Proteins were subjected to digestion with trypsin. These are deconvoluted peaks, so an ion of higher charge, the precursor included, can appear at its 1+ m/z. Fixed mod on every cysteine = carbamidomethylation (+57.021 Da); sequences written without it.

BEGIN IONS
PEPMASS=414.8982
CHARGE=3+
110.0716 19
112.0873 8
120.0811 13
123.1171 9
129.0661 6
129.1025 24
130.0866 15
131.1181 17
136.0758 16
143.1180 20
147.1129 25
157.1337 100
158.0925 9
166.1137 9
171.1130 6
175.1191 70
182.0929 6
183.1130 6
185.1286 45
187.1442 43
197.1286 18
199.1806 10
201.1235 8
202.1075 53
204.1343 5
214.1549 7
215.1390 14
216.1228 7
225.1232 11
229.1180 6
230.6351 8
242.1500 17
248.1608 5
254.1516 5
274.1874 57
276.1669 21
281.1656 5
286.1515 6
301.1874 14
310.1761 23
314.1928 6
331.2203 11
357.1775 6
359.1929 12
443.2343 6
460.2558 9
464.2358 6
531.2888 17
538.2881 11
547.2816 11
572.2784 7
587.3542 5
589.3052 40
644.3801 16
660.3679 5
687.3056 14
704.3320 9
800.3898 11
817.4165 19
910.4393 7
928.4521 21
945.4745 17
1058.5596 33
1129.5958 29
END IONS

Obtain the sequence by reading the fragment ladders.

Precursor m/z 414.8982, charge 3+, neutral mass 1241.673 Da.

In the y series, reading runs from the C-terminus and begins at water plus a proton (19.018):
y1 175.1191: +156.1013 = R
y2 331.2203: +156.1012 = R
y4 589.3052: +258.0849 = perhaps E + E
y5 704.3320: +115.0268 = D
y6 817.4165: +113.0845 = L/I
y7 945.4745: +128.0580 = Q
y8 1058.5596: +113.0851 = L/I
y9 1129.5958: +71.0362 = A
Intact peptide (MH+) less the final y ion: 113.08 = L/I

Reading, N- to C-terminus: LALQLD{258.0849}RR (unresolved stretches are given as masses). L stands for leucine or isoleucine, which have the same mass.

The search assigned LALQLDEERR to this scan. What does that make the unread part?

- EE: calculated 258.085, observed 258.0849
Its calculated mass is 1241.673 Da, and the precursor gives 1241.673.

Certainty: 99%
Explained peaks: [(112.0873, "immonium R-17"), (157.1337, "a2"), (158.0925, "y1-17"), (166.1137, "y2^2"), (175.1191, "y1"), (185.1286, "b2"), (201.1235, "int(LD-28)"), (214.1549, "int(LQ-28)"), (229.1180, "int(LD)"), (230.6351, "y3^2"), (242.1500, "int(LQ)"), (286.1515, "y4-18^2"), (314.1928, "y2-17"), (331.2203, "y2"), (357.1775, "int(QLD)"), (443.2343, "y3-17"), (464.2358, "y7-18^2"), (572.2784, "y4-17"), (589.3052, "y4"), (687.3056, "y5-17"), (704.3320, "y5"), (800.3898, "y6-17"), (817.4165, "y6"), (928.4521, "y7-17"), (945.4745, "y7"), (1058.5596, "y8"), (1129.5958, "y9")]